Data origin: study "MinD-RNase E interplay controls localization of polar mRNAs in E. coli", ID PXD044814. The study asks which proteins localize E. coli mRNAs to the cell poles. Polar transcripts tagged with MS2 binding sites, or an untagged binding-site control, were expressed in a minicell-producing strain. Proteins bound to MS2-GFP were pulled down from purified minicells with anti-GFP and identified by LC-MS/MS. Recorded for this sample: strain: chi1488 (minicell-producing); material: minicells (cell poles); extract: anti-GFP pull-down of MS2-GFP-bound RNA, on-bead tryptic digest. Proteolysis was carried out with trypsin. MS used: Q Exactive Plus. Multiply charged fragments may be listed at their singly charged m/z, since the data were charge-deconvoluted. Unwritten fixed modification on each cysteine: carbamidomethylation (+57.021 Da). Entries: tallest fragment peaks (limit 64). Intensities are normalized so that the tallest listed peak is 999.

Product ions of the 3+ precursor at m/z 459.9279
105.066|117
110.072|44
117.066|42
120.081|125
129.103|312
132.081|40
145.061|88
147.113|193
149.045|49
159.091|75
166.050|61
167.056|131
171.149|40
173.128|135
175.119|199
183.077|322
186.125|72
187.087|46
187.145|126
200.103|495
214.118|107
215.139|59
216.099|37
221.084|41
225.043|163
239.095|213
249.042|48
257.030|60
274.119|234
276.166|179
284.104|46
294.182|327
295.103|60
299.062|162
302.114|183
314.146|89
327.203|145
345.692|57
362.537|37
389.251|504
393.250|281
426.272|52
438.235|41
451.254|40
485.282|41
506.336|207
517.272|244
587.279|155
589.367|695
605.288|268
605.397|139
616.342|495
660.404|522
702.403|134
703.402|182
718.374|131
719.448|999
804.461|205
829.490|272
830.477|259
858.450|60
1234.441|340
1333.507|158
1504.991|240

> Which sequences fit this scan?
SGSGKSTIASLITR
Assignment confidence: 0.99

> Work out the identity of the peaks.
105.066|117 ?
110.072|44 ?
117.066|42 a2
120.081|125 ?
129.103|312 ?
132.081|40 ?
145.061|88 b2
147.113|193 ?
149.045|49 ?
159.091|75 ?
166.050|61 ?
167.056|131 ?
171.149|40 ?
173.128|135 ?
175.119|199 y1
183.077|322 ?
186.125|72 y3-H2O++
187.087|46 ?
187.145|126 ?
200.103|495 b5-H2O++
214.118|107 ?
215.139|59 ?
216.099|37 ?
221.084|41 ?
225.043|163 ?
239.095|213 ?
249.042|48 ?
257.030|60 ?
274.119|234 ?
276.166|179 y2
284.104|46 ?
294.182|327 ?
295.103|60 ?
299.062|162 ?
302.114|183 ?
314.146|89 ?
327.203|145 ?
345.692|57 ?
362.537|37 ?
389.251|504 y3
393.250|281 ?
426.272|52 ?
438.235|41 ?
451.254|40 ?
485.282|41 ?
506.336|207 ?
517.272|244 ?
587.279|155 b7-H2O
589.367|695 y5
605.288|268 b7
605.397|139 ?
616.342|495 ?
660.404|522 y6
702.403|134 ?
703.402|182 ?
718.374|131 b8
719.448|999 ?
804.461|205 ?
829.490|272 ?
830.477|259 ?
858.450|60 ?
1234.441|340 ?
1333.507|158 ?
1504.991|240 ?